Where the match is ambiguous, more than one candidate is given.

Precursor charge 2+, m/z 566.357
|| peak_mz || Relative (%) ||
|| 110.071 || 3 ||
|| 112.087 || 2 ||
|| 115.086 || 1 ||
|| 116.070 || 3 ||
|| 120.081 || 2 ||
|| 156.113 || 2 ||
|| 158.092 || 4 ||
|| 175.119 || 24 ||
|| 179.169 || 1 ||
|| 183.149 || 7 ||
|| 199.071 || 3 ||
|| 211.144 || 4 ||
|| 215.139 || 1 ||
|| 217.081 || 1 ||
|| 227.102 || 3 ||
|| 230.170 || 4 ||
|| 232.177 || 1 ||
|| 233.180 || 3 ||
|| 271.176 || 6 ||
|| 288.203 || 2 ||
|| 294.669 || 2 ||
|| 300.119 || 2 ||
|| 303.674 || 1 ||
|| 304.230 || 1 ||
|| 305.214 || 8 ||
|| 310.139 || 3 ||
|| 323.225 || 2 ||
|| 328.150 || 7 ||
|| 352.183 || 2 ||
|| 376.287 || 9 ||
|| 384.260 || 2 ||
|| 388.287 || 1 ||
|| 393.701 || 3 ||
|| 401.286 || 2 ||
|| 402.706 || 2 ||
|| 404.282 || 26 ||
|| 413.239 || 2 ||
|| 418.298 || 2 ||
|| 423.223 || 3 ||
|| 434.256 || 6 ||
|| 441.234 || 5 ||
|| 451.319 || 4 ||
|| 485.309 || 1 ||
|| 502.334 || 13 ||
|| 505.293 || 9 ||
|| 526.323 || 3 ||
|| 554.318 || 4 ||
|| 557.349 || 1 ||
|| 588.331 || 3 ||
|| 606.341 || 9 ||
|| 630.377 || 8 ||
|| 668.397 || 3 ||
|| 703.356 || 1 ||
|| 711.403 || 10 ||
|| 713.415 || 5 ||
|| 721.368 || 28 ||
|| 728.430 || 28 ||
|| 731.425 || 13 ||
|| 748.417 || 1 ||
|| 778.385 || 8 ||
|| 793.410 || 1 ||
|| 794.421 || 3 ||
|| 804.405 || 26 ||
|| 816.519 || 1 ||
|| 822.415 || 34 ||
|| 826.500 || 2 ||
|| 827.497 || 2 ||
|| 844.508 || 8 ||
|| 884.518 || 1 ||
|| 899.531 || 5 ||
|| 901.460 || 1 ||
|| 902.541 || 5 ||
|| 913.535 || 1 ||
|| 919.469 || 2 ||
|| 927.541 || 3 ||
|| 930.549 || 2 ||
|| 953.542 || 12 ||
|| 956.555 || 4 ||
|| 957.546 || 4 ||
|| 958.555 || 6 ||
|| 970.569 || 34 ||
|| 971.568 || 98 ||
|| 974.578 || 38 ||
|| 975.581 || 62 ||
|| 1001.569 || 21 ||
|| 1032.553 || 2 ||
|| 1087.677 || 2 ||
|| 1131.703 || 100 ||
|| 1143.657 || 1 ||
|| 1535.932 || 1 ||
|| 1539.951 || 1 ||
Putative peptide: [TMTpro]-VPETLLR
Assignment confidence: 99%
Mods: a TMTpro tag on the N-terminus
Molecular formula: C45[13C]7H91N11[15N]2O14
Monoisotopic mass: 1130.6984 Da
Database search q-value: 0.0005
Protein match: GTP-binding protein REM 2 (Rem2, Q9WTY2)
Residues the ladder does not order: P2-E3
Interpreted peaks: [(1131.703, "parent"), (728.430, "y6"), (404.282, "b1"), (175.119, "y1"), (731.425, "b4"), (502.334, "y4"), (711.403, "y6-NH3"), (376.287, "a1"), (844.508, "b5"), (305.214, "cleaved tag"), (630.377, "b3"), (328.150, "int. PET"), (271.176, "y2-NH3"), (713.415, "b4-H2O"), (441.234, "int. PETL"), (158.092, "y1-NH3"), (554.318, "int. PETLL"), (310.139, "int. PET-H2O"), (826.500, "b5-H2O"), (288.203, "y2"), (401.286, "y3"), (384.260, "y3-NH3"), (112.087, "immonium R-NH3"), (557.349, "parent-H2O(2+)"), (816.519, "a5"), (485.309, "y4-NH3")]

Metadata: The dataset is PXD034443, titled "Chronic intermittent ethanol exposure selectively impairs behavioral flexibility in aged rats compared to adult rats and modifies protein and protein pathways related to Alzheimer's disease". The origin of the sample is Rattus norvegicus. Recorded for this sample: material: hippocampus; time: aged (70 weeks old at start); tmt mix: ethanol gavage and water gavage rats; fraction: 17. Digested with trypsin. Measured on Q Exactive HF.